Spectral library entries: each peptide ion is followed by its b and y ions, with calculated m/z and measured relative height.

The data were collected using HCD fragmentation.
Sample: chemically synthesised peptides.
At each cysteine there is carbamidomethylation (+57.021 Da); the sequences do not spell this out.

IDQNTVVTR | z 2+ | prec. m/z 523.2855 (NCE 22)
932.4796 [4775] <y8>
871.4520 [168] <b8>
817.4526 [4611] <y7>
770.4043 [572] <b7>
689.3940 [5776] <y6>
671.3359 [1069] <b6>
575.3511 [3576] <y5>
572.2675 [1268] <b5>
474.3035 [4204] <y4>
471.2198 [1356] <b4>
466.7434 [2829] <y8++>
409.2299 [9999] <y7++>
375.2350 [5390] <y3>
357.1768 [3083] <b3>
276.1666 [3361] <y2>
229.1183 [4743] <b2>
175.1190 [1042] <y1>

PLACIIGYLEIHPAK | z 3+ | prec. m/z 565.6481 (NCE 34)
1253.7252 [557] <y11>
1140.6411 [1815] <y10>
1130.5914 [310] <b10>
1027.5571 [8857] <y9>
970.5356 [1774] <y8>
888.4648 [1827] <b8>
807.4723 [6454] <y7>
725.4014 [4653] <b7>
694.3882 [7690] <y6>
668.3800 [1738] <b6>
570.8242 [157] <y10++>
565.3456 [4338] <y5>
555.2960 [8090] <b5>
485.7715 [209] <y8++>
452.2616 [4062] <y4>
442.2119 [8725] <b4>
404.2398 [1380] <y7++>
315.2027 [9999] <y3>
283.1765 [623] <y5++>
282.1812 [3227] <b3>
218.1499 [964] <y2>
211.1441 [2927] <b2>
147.1128 [1887] <y1>

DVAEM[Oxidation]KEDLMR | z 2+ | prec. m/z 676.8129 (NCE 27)
1178.5068 [239] <b10>
1138.5231 [1800] <y9>
1067.4860 [1875] <y8>
1047.4663 [147] <b9>
938.4434 [2512] <y7>
934.3823 [1461] <b8>
819.3553 [179] <b7>
791.4080 [2942] <y6>
663.3130 [3257] <y5>
619.2994 [4184] <y10++>
569.7652 [9999] <y9++>
562.2177 [468] <b5>
534.2704 [2590] <y4>
469.7253 [2173] <y7++>
419.2435 [2866] <y3>
415.1823 [1158] <b4>
306.1594 [626] <y2>
286.1397 [2198] <b3>
215.1026 [3276] <b2>
175.1190 [1882] <y1>

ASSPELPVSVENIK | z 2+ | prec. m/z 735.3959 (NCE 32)
1311.7155 [64] <y12>
1224.6835 [733] <y11>
1127.6306 [519] <y10>
998.5881 [1675] <y9>
885.5040 [9999] <y8>
788.4512 [500] <y7>
781.4091 [22] <b8>
689.3828 [1332] <y6>
656.3614 [152] <y12++>
612.8453 [1289] <y11++>
602.3508 [411] <y5>
585.2878 [271] <b6>
503.2824 [770] <y4>
499.7977 [562] <y9++>
472.2038 [469] <b5>
443.2556 [809] <y8++>
374.2398 [570] <y3>
343.1612 [139] <b4>
260.1969 [134] <y2>
246.1084 [58] <b3>
159.0764 [121] <b2>
147.1128 [281] <y1>

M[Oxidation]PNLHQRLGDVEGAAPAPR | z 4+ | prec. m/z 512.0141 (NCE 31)
1178.5735 [146] <b10>
1063.5465 [165] <b9>
843.9553 [95] <y16++>
803.3937 [423] <b15++>
767.8752 [3481] <b14++>
737.3399 [110] <b6>
732.3566 [6191] <b13++>
718.8839 [599] <y14++>
703.8459 [1019] <b12++>
654.8546 [95] <y13++>
639.3246 [1726] <b11++>
633.3379 [127] <y18+++>
609.2814 [122] <b5>
589.7904 [2199] <b10++>
582.3358 [323] <y6>
562.9727 [94] <y16+++>
532.2769 [135] <b9++>
511.2987 [1670] <y5>
491.7513 [105] <y10++>
488.5735 [785] <b13+++>
479.5917 [463] <y14+++>
472.2224 [130] <b4>
469.5663 [428] <b12+++>
440.2616 [9999] <y4>
393.5294 [479] <b10+++>
359.1384 [103] <b3>
343.2088 [1002] <y3>
272.1717 [1178] <y2>
256.1530 [494] <y5++>
245.0954 [184] <b2>
220.6344 [3696] <y4++>
175.1190 [375] <y1>

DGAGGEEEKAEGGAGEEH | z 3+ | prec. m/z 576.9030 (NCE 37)
984.4381 [473] <y10>
856.3431 [1389] <y9>
785.3060 [753] <y8>
778.8266 [204] <y16++>
743.3080 [859] <y15++>
714.7973 [323] <y14++>
656.2634 [1382] <y7>
621.7653 [290] <y12++>
599.2420 [497] <y6>
542.2205 [448] <y5>
492.7227 [437] <y10++>
471.1834 [1055] <y4>
414.1619 [240] <y3>
301.1143 [237] <b4>
285.1194 [889] <y2>
244.0928 [877] <b3>
173.0557 [3237] <b2>
156.0768 [9999] <y1>

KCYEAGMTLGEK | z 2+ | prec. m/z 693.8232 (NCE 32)
1258.5442 [8480] <y11>
1240.5337 [1374] <b11>
1111.4911 [329] <b10>
1098.5135 [9999] <y10>
1054.4696 [946] <b9>
941.3856 [1336] <b8>
935.4503 [5182] <y9>
840.3379 [1083] <b7>
806.4077 [7559] <y8>
735.3705 [5235] <y7>
709.2974 [432] <b6>
678.3491 [1347] <y6>
652.2759 [387] <b5>
629.7758 [316] <y11++>
581.2388 [400] <b4>
547.3086 [3222] <y5>
452.1962 [449] <b3>
446.2609 [2906] <y4>
333.1768 [5295] <y3>
289.1329 [3310] <b2>
276.1554 [1011] <y2>
147.1128 [3611] <y1>

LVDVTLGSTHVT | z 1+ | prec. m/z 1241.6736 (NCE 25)
1122.6154 [9999] <b11>
1029.5211 [608] <y10>
1023.5469 [4668] <b10>
914.4942 [1361] <y9>
886.4880 [316] <b9>
815.4258 [961] <y8>
785.4404 [232] <b8>
714.3781 [1091] <y7>
641.3868 [230] <b6>
601.2940 [1857] <y6>
544.2725 [611] <y5>
528.3028 [307] <b5>
457.2405 [807] <y4>
356.1928 [842] <y3>

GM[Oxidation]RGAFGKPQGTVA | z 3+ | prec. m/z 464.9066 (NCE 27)
821.4087 [1121] <b8>
757.4203 [1427] <y8>
700.3988 [205] <y7>
693.3137 [1193] <b7>
652.3324 [5331] <b13++>
636.2922 [2420] <b6>
602.7982 [9999] <b12++>
572.3038 [760] <y6>
552.2744 [2788] <b11++>
523.7637 [548] <b10++>
489.2238 [2033] <b5>
411.2080 [391] <b8++>
379.2138 [192] <y8++>
361.1653 [229] <b3>
350.7030 [136] <y7++>
318.6497 [858] <b6++>
245.1156 [674] <b5++>
189.1234 [2544] <y2>

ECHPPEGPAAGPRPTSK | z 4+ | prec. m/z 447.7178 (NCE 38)
1038.5691 [1704] <y11>
884.4948 [2795] <y9>
813.4577 [5205] <y8>
742.4206 [6972] <y7>
632.8359 [1913] <y13++>
524.1922 [3029] <b4>
519.7881 [4907] <y11++>
491.2774 [1772] <y10++>
432.2453 [1111] <y4>
427.1394 [2005] <b3>
422.2263 [1698] <y13+++>
407.2325 [3525] <y8++>
404.1581 [2234] <b7++>
147.1128 [9999] <y1>

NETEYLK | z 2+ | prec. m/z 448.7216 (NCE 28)
782.3931 [2091] <y6>
653.3505 [9999] <y5>
552.3028 [3271] <y4>
423.2602 [2900] <y3>
391.7002 [230] <y6++>
345.1405 [286] <b3>
327.1789 [456] <y5++>
260.1969 [3552] <y2>
244.0928 [2536] <b2>
147.1128 [4626] <y1>